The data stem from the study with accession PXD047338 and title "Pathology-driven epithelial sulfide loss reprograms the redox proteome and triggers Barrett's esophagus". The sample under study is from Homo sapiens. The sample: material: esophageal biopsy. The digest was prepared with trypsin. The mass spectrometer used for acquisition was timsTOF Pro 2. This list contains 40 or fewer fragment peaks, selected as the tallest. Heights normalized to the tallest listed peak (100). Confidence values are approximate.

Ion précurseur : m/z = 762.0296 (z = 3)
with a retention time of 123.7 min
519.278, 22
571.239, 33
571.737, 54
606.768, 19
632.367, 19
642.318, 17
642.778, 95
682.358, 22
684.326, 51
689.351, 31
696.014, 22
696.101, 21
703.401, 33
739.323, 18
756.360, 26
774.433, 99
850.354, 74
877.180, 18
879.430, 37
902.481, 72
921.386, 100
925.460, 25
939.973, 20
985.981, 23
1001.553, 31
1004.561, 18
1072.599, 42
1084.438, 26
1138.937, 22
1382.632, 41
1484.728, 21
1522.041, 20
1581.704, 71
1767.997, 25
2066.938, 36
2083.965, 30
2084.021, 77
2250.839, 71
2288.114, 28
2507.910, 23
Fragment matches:
* 519.278 = y5
* 632.367 = y6
* 703.401 = y7
* 774.433 = y8
* 902.481 = y9
* 1001.553 = y10
* 1072.599 = y11
* 682.358 = y14(2+)
* 879.430 = y18(2+)
* 2083.965 = y21
* 850.354 = b8
* 921.386 = b9
* 1084.438 = b10
* 1382.632 = b14
* 1581.704 = b16
* 2066.938 = y21-NH3
* 756.360 = p-NH3(3+)
Candidate sequences:
- SINPDEAVAYGAAVQAAILSGDK + an aluminium ion in place of three protons (+23.958 Da) (site open) - fairly confident
Protein: Heat shock cognate 71 kDa protein (HSPA8, P11142); Position in protein: 362-384; Protein's organism: Homo sapiens; Precursor neutral mass: 2283.067 Da